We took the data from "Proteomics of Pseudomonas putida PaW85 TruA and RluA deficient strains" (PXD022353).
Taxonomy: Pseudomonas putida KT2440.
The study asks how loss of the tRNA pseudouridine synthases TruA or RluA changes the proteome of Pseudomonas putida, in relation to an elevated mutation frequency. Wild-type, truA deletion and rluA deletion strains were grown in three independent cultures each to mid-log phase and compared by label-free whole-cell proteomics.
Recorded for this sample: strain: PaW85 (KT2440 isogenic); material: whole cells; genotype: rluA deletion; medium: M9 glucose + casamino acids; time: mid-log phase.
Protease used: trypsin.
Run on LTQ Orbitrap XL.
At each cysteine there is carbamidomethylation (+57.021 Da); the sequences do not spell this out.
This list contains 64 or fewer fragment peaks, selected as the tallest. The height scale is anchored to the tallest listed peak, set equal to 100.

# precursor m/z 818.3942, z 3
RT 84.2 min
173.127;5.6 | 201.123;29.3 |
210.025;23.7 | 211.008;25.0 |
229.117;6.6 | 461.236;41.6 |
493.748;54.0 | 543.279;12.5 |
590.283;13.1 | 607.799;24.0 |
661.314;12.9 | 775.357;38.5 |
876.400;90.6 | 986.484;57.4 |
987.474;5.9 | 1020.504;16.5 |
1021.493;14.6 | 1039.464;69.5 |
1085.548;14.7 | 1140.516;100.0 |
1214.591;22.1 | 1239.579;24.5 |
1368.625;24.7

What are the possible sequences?
VTGSKVNGNEVEVTYTNAEGEQK, probability 0.99

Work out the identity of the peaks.
y4 (461.24), y5 (590.28), y6 (661.31), y7 (775.36), y8 (876.40), y9 (1039.46), y10 (1140.52), y11 (1239.58), y12 (1368.63), b2 (201.12), b10 (986.48), b10++ (493.75), b11 (1085.55), b11++ (543.28), b12 (1214.59), b12++ (607.80), a2 (173.13), EV internal (229.12)

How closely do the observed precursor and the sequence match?
The theoretical value, m/z 818.3979, yields a relative error of -4.5 ppm.

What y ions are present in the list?
y4, y5, y6, y7, y8, y9, y10, y11 and y12.